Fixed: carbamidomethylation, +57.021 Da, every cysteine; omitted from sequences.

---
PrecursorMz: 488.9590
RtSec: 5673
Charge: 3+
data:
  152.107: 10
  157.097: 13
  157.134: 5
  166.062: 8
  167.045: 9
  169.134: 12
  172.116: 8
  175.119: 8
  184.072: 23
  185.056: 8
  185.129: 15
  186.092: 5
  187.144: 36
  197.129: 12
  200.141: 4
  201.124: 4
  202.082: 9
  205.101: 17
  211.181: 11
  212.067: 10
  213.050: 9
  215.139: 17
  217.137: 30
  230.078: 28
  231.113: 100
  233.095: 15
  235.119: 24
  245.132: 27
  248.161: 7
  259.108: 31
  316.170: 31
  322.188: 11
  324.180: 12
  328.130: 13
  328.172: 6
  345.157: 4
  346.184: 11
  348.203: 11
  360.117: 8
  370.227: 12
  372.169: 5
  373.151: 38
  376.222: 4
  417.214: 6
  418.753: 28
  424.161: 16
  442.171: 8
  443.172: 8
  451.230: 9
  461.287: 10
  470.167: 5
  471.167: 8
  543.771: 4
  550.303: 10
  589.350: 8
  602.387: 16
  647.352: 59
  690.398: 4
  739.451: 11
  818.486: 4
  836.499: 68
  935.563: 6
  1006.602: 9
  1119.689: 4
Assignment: LTMLAVPHLIQTK (high)
PTMs: none
Precursor mass error: +1.2 ppm
Backbone bonds with an ion: 9 of 12
Organism: Bombyx mori
Precursor neutral mass: 1463.855 Da
Residues the ladder does not order: L1-T2, T12-K13
Fragment assignments: 836.499 = y7; 187.144 = a2; 316.170 = int MLA; 418.753 = y7^2+; 215.139 = b2; 602.387 = y5; 197.129 = b2-H2O; 370.227 = y6^2+; 348.203 = int PHL; 739.451 = y6; 461.287 = int PHLI; 1006.602 = y9; 589.350 = int PHLIQ; 248.161 = y2; 417.214 = int TMLA; 935.563 = y8; 328.172 = b3-H2O; 376.222 = y3; 818.486 = y7-H2O; 1119.689 = y10; 690.398 = int PHLIQT

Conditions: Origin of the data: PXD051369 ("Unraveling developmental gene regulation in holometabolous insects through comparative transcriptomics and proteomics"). Derived from Bombyx mori. Conditions of this sample: material: whole animal; time: egg, freshly laid (white); stage: egg. Enzymatic digestion was performed using trypsin. Instrument: Orbitrap Exploris 480 (fragmentation by HCD).